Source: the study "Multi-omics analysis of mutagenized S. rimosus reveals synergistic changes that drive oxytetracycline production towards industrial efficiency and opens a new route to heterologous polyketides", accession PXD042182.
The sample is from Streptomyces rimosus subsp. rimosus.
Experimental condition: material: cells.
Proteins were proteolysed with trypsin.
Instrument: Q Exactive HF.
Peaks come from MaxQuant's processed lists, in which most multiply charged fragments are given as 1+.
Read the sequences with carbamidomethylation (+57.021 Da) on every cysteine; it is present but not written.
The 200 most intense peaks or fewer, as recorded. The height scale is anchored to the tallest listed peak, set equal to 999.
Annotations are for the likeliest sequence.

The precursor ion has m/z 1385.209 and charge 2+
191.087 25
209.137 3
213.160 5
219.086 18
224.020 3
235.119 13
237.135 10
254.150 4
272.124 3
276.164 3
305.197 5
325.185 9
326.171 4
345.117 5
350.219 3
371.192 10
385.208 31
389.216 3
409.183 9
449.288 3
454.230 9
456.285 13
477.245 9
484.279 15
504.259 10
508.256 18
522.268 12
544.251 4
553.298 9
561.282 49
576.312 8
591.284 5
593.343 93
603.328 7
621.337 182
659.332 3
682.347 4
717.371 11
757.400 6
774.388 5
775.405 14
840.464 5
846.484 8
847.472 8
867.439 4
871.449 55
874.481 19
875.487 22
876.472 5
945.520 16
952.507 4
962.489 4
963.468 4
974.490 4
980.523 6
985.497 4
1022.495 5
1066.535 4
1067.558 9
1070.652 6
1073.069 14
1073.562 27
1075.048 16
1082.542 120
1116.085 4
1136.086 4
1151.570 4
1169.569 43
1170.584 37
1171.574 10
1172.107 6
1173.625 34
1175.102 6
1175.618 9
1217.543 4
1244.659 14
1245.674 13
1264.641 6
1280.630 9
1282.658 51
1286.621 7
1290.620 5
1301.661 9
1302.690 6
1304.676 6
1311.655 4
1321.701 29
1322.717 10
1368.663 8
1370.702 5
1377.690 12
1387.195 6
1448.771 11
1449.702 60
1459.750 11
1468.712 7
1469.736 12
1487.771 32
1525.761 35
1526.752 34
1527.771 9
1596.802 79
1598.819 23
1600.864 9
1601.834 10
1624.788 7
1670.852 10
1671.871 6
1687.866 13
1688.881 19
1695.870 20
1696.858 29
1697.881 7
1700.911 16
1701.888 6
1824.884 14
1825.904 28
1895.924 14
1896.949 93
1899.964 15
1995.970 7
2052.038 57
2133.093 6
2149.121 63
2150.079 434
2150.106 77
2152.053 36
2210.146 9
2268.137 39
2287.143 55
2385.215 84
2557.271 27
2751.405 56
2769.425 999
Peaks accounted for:
y2 +TR: 276.164
y4 +PM: 504.259
y5 +G: 561.282
y7 +GV: 717.371
y8 +G: 774.388
y9 +P: 871.449
y10 +N: 985.497
y11 +P: 1082.542
y12 +S: 1169.569
y13 +L: 1282.658
y15 +GW: 1525.761
y16 +A: 1596.802
y17 +V: 1695.870
y18 +E: 1824.884
y19 +A: 1895.924
y21 +GV: 2052.038
y22 +P: 2149.121
y22^2: 1075.048
y24 +VH: 2385.215
y26 +GD: 2557.271
b2 +IV: 213.160
b4 +GD: 385.208
b5 +V: 484.279
b6 +H: 621.337
b8 +PG: 775.405
b9 +V: 874.481
b10 +A: 945.520
b12 +EV: 1173.625
b13 +A: 1244.659
b15 +GW: 1487.771
b16 +L: 1600.864
b17 +S: 1687.866
y5-17: 544.251
y12-18: 1151.570
y13-18: 1264.641
y22-17^2: 1066.535
y23-18: 2268.137
b6-18: 603.328
b8-18: 757.400
b15-18: 1469.736
a5: 456.285
a6: 593.343
a9: 846.484
prec: 2769.425
int PGV: 254.150
int VGD: 272.124
int PGVA: 325.185
int VGDV: 371.192
int GDVH: 409.183
int PGVAE: 454.230
int PNPGGV: 522.268
int PGVAEV: 553.298
y15+i: 1526.752
b17+i: 1688.881
Candidate: IVGDVHPGVAEVAGWLSPNPGGVGPMTR (firm, 99%)
Mods: none
Share of listed intensity explained: 62%
Backbone bonds with an ion: 21 of 27
Observed mass: 2768.403 Da